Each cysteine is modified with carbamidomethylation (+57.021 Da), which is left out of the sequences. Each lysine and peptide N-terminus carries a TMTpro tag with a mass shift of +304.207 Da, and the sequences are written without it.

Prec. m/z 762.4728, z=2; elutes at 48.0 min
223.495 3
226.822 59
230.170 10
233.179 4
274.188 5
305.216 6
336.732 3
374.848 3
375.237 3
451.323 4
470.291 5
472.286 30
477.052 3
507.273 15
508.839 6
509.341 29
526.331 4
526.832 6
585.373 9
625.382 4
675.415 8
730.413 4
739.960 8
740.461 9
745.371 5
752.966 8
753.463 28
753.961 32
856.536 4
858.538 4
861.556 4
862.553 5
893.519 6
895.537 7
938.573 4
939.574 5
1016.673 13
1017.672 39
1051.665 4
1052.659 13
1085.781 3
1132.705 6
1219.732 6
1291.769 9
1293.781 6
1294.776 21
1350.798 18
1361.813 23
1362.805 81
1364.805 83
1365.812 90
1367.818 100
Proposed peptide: SDKIPTVR, probability 99%
Mass error: -1.2 ppm | Share of listed intensity explained: 27% | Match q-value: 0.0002 | Species: Bdellovibrio bacteriovorus
Labelled peaks: 274.188 -> y2 | 305.216 -> whole tag | 375.237 -> y3 | 472.286 -> y4 | 507.273 -> b2 | 509.341 -> y6++ | 526.832 -> b4++ | 585.373 -> y5 | 675.415 -> b7++ | 753.463 -> precursor-H2O++ | 753.961 -> precursor-NH3++ | 939.574 -> b3 | 1017.672 -> y6 | 1052.659 -> b4 | 1132.705 -> y7

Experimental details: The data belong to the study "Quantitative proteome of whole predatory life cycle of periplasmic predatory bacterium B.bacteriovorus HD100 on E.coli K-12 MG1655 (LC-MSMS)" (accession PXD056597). The sample material stems from Bdellovibrio bacteriovorus HD100. Sample details: strain: HD100 and K-12 MG1655; material: cell pellet; genotype: wild type; medium: Ca/HEPES buffer. Proteins were proteolysed with trypsin. Run on Orbitrap Fusion Lumos.